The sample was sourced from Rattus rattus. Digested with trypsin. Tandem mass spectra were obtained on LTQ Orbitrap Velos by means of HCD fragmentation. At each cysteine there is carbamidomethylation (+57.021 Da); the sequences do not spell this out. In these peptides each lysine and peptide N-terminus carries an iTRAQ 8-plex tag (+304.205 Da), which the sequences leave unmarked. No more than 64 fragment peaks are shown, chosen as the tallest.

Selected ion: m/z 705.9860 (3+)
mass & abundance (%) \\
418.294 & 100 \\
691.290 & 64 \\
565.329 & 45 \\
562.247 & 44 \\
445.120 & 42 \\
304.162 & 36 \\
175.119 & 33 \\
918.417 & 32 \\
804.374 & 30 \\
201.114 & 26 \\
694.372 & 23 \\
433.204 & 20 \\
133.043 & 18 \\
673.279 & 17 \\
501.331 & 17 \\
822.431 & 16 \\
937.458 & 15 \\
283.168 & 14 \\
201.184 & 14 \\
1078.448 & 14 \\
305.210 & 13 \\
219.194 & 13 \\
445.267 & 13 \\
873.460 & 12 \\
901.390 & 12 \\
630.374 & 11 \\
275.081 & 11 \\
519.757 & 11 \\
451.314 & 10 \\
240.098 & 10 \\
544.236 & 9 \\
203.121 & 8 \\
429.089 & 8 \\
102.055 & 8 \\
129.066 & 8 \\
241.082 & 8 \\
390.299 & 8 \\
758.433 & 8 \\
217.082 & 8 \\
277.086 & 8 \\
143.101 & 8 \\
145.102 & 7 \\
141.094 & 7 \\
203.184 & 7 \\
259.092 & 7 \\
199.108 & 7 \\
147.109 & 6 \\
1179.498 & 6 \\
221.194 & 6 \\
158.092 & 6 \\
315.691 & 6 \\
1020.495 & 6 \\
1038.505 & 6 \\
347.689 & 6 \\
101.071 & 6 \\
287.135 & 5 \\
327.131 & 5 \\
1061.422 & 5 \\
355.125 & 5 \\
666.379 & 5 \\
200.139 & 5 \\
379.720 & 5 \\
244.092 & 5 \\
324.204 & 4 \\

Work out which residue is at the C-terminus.
The residue is arginine (R).

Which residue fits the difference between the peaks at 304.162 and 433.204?
Gap of 129.042 observed, consistent with residue mass 129.043 for glutamate (E).

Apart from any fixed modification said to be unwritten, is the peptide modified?
Yes. On the peptide: oxidation on M2.

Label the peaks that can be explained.
175.119 y1, 304.162 y2, 433.204 y3, 562.247 y4, 691.290 y5, 804.374 y6, 918.417 y7, 1078.448 y8, 1179.498 y9, 418.294 b1, 565.329 b2, 694.372 b3, 822.431 b4, 937.458 b5, 1038.505 b6, 158.092 y1-NH3, 287.135 y2-NH3, 544.236 y4-H2O, 673.279 y5-H2O, 901.390 y7-NH3, 1061.422 y8-NH3, 501.331 b2-CH4SO, 630.374 b3-CH4SO, 758.433 b4-CH4SO, 873.460 b5-CH4SO, 1020.495 b6-H2O, 390.299 a1, 666.379 a3, 217.082 internal DT, 241.082 internal EE-H2O, 244.092 internal QD, 259.092 internal EE, 275.081 internal CN, 277.086 internal M(ox)E, 101.071 immonium Q, 102.055 immonium E, 133.043 immonium C(cam), 305.210 tag ion

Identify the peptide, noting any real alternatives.
LM(ox)EQDTCNLEEEER
Chance of being right: 99%

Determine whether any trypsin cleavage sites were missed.
Missed sites: 0.